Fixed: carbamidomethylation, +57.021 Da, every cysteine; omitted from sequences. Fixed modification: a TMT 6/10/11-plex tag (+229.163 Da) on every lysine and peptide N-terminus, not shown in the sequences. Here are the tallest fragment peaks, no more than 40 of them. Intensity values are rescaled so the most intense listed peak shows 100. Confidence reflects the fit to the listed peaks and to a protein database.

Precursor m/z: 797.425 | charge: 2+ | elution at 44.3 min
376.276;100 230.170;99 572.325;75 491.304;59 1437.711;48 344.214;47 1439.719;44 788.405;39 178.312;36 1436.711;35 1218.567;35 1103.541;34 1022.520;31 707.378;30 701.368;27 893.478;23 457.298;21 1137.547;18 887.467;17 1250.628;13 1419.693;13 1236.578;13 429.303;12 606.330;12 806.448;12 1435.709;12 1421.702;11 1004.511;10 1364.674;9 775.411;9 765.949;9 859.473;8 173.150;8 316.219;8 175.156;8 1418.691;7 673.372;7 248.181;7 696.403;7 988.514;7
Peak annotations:
- whole tag, 230.170
- a1, 316.219
- b1, 344.214
- y1, 376.276
- a2, 429.303
- b2, 457.298
- y2, 491.304
- b3, 572.325
- y3, 606.330
- a4, 673.372
- b4, 701.368
- y4, 707.378
- b5, 788.405
- y5, 806.448
- a6, 859.473
- b6, 887.467
- y6, 893.478
- b7, 988.514
- y7-H2O, 1004.511
- y7, 1022.520
- b8, 1103.541
- y8, 1137.547
- b9, 1218.567
- y9, 1250.628
Possible peptides: {"NLDESVTDDK": 0.99}
Molecular formula: C61[13C]8H114N14[15N]2O26
Monoisotopic mass: 1592.8299 Da
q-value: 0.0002
Order taken from the database: none

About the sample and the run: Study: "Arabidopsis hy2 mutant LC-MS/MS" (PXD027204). Material from Arabidopsis thaliana was analysed. Experimental condition: strain: Col-4; material: seedlings; genotype: wild type; medium: half-strength Murashige and Skoog, 1% sucrose, agar; fraction: 5. Enzyme used for proteolysis: trypsin. MS2 spectra: HCD, acquired on Orbitrap Fusion Lumos.